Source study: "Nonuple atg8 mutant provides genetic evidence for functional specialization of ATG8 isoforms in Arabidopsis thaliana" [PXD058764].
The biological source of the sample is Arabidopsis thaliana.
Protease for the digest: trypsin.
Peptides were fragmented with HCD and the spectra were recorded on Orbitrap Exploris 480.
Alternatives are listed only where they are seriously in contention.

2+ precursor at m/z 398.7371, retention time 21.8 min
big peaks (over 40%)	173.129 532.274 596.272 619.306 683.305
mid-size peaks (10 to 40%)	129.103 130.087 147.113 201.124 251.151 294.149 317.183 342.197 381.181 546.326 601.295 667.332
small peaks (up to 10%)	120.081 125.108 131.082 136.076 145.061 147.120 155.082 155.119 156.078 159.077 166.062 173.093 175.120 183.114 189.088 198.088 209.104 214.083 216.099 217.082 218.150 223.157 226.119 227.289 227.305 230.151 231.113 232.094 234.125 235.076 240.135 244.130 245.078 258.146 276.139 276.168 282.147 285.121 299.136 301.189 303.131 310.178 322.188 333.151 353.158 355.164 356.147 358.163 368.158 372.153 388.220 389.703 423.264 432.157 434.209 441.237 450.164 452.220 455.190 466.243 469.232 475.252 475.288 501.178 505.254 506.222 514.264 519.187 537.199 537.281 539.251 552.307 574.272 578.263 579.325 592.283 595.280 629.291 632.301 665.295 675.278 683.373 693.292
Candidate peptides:
- IHASGIAK (secure, 99%)
PTMs: none; Theoretical neutral mass: 795.4603 Da; Mass error: -0.8 ppm; Cleavages seen: 6 of 7; Measured neutral mass: 795.460 Da
Peak assignments: 147.113 = y1 +K, 218.150 = y2 +A, 475.288 = y5 +SGI, 546.326 = y6 +A, 342.197 = y7^2+ +H, 251.151 = b2 +IH, 322.188 = b3 +A, 466.243 = b5 +SG, 579.325 = b6 +I, 129.103 = y1-H2O, 130.087 = y1-NH3, 201.124 = y2-NH3, 223.157 = a2